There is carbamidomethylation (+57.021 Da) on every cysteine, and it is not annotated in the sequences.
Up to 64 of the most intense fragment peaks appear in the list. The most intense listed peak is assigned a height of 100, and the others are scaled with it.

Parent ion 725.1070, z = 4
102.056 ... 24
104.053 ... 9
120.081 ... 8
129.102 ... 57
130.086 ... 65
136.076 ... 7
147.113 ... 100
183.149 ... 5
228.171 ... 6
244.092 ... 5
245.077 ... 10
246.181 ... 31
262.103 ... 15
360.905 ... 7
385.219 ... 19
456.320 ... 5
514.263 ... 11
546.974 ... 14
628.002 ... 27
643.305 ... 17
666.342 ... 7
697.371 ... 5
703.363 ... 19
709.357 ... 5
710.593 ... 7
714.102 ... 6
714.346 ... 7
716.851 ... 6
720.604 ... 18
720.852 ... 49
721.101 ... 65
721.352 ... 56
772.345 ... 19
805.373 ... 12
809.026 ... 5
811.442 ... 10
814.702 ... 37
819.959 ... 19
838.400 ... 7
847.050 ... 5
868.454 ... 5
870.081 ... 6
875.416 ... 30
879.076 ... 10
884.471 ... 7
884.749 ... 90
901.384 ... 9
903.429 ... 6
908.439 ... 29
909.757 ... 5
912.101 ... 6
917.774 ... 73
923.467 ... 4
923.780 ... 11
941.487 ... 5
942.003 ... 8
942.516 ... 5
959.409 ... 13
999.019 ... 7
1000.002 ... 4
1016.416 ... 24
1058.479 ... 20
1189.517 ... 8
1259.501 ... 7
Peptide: RLDEEEEDNEGGEWERVRGGVPLVK 99%
Calculated mass: 2896.3951 Da; Precursor error: +1.3 ppm; Bond coverage: 13 of 24; Protein match: Eukaryotic translation initiation factor 3 subunit C (EIF3C, Q99613); Protein's organism: Homo sapiens; Order taken from the database: R1-D3, G11-E15, R16-V21
Annotation: 147.113 y1 +K, 246.181 y2 +V, 456.320 y4 +PL, 360.905 y10+++, 819.959 y15++, 546.974 y15+++, 884.471 y16++ +E, 628.002 y17+++ +N, 999.019 y18++ +D, 666.342 y18+++, 709.357 y19+++ +E, 838.400 y22+++ +EEE, 385.219 b3 +RLD, 514.263 b4 +E, 643.305 b5 +E, 772.345 b6 +E, 901.384 b7 +E, 1016.416 b8 +D, 1259.501 b10 +NE, 814.702 b21+++, 847.050 b22+++ +P, 884.749 b23+++ +L, 917.774 b24+++ +V, 129.102 y1-H2O, 130.086 y1-NH3, 228.171 y2-H2O, 811.442 y15-NH3++, 720.604 precursor-H2O++++, 720.852 precursor-NH3++++, 244.092 internal-NE, 245.077 internal-DE, 102.056 immonium E, 721.101 precursor-NH3++++ iso1, 721.352 precursor-NH3++++ iso2

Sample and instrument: The analysed material came from Homo sapiens. The sample: method: Q Exactive, LC-MS/MS. enzyme=trypsin. Precursor fragmentation: HCD.